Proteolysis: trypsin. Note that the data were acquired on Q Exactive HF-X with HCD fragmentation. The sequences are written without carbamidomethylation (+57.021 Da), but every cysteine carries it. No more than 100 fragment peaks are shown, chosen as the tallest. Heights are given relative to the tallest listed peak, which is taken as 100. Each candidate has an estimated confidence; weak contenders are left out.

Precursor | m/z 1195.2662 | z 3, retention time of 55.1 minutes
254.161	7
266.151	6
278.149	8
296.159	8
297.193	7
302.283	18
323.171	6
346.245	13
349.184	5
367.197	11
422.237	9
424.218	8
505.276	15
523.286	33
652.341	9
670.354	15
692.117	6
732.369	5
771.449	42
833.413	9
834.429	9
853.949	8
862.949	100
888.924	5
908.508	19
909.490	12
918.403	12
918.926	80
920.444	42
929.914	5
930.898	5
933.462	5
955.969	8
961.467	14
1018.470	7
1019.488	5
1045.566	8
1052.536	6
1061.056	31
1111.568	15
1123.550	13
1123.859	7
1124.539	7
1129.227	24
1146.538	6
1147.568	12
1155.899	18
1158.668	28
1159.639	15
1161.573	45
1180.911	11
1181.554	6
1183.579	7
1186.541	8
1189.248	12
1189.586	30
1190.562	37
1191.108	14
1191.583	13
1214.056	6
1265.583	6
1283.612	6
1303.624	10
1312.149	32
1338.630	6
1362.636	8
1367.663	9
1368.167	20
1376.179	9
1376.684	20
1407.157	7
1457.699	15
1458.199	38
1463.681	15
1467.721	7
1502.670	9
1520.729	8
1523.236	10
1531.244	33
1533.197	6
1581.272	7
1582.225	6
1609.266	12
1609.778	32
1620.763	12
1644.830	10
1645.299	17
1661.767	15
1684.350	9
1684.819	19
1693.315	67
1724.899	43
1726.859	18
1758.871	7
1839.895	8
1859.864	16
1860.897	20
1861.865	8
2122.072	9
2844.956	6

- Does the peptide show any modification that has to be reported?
  Modified: yes (deamidation on N18).

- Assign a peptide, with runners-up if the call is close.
  TPPAGVFYQGWSATPIAN(deam)GSLGHDIHHPRGDAKK
Conf.: 99%
Other contenders: -

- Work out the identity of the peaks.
  254.161: int. PR, 266.151: int. PPA, 278.149: b3-18, 296.159: b3, 323.171: int. PPAG, 346.245: y3, 349.184: b4-18, 367.197: b4, 422.237: int. PPAGV, 424.218: b5, 505.276: b6-18, 523.286: b6, 652.341: b7-18, 670.354: b7, 771.449: y7, 833.413: b8, 834.429: y15(2+), 853.949: y16-18(2+), 862.949: y16(2+), 908.508: y8, 920.444: y17(2+), 955.969: y18(2+), 961.467: b9, 1045.566: y9, 1052.536: y20-17(2+), 1061.056: y20(2+), 1111.568: y21(2+), 1129.227: y32(3+), 1147.568: b23-17(2+), 1158.668: y10, 1161.573: y33(3+), 1186.541: b11-18, 1189.248: p-18(3+), 1189.586: p-17(3+), 1303.624: y25-17(2+), 1312.149: y25(2+), 1338.630: b26(2+), 1362.636: b13, 1367.663: y26-17(2+), 1368.167: y26-17(2+) M+1, 1376.179: y26(2+), 1376.684: y26(2+) M+1, 1407.157: b27(2+), 1457.699: y27(2+), 1458.199: y27(2+) M+1, 1463.681: b14, 1467.721: y13, 1531.244: y28(2+), 1609.266: y30(2+), 1609.778: y30(2+) M+1, 1644.830: y31(2+), 1684.350: y32-18(2+), 1684.819: y32-17(2+), 1693.315: y32(2+), 1724.899: y16, 1726.859: b17-18, 1839.895: y17, 1859.864: b18